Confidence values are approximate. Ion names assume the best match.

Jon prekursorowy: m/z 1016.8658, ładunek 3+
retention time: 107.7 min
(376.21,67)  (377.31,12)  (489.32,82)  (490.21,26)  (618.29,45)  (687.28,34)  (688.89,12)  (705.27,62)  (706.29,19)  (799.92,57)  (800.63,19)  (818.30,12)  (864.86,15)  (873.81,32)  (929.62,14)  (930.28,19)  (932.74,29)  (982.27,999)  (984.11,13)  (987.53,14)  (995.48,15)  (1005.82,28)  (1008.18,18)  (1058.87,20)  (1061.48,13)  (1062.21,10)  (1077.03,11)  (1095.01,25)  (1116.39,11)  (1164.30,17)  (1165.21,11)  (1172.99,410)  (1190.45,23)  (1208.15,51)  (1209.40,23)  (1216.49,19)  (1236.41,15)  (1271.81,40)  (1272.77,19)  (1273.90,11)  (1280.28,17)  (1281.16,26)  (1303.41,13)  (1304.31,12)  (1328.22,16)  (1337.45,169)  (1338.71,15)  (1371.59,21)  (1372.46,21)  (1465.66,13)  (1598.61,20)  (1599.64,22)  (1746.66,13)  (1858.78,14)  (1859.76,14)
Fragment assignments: 376.21 (y1 +K(+229.16)), 489.32 (y2 +L), 618.29 (y3 +E), 705.27 (y4 +S), 1371.59 (b10), 1598.61 (b12 +NL), 799.92 (b12++), 873.81 (b13++ +F), 1172.99 (b18++), 1337.45 (b21++ +SEL), 687.28 (y4-H2O), 377.31 (y1 13C), 490.21 (y2 13C), 706.29 (y4 13C), 1372.46 (b10 13C), 1599.64 (b12 13C)
Assignment: (+229.16)-SEGYNDLSLYNLFLEENISELK(+229.16)
Probability correct: 0.99
Calculated monoisotopic mass: 3047.5745 Da
Precursor mass error: +0.4 ppm
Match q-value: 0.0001
Species: Mus musculus
Observed mass: 3047.576 Da
Residues whose order the peaks leave open: S1-Y10, N11-L12, L14-I18

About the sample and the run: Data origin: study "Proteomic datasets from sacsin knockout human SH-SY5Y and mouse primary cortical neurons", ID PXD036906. Sample source (organism): Mus musculus. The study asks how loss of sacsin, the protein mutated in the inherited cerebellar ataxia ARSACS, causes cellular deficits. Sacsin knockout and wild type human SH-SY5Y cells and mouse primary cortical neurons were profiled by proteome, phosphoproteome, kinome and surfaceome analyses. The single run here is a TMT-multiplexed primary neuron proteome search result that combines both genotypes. Proteolysis was carried out with trypsin. Fragmentation method: CID. MS2 resolution: low (0.5 m/z tolerance).